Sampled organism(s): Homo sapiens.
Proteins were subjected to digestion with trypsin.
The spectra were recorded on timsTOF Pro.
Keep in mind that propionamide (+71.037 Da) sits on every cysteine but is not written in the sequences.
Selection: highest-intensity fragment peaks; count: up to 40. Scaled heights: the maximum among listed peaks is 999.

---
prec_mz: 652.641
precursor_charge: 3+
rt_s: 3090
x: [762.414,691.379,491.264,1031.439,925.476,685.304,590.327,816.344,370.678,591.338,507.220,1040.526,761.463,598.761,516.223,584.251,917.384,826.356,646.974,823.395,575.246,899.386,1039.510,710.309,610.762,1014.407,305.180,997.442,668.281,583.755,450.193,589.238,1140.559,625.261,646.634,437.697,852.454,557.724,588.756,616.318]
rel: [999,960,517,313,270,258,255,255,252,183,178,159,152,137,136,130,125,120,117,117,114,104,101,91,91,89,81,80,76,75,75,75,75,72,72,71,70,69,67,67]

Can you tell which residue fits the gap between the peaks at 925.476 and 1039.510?
The gap comes to 114.034. The residue that fits is asparagine (N), residue mass 114.043.

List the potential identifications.
FTAHNNMTNYATVWASK 99%

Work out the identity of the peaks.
[(305.180, "y3"), (450.193, "b8-18^2"), (491.264, "y4"), (507.220, "b9-18^2"), (516.223, "b9^2"), (588.756, "b10-18^2"), (589.238, "b10-17^2"), (590.327, "y5"), (646.634, "parent-18^3"), (646.974, "parent-17^3"), (668.281, "b6-17"), (685.304, "b6"), (691.379, "y6"), (762.414, "y7"), (816.344, "b7"), (826.356, "b14^2"), (899.386, "b8-18"), (917.384, "b8"), (925.476, "y8"), (1014.407, "b9-17"), (1031.439, "b9"), (1039.510, "y9"), (1140.559, "y10")]

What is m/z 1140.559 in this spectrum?
Identity of m/z 1140.559: y10 - the last 10 residues (TNYATVWASK), charge 1+.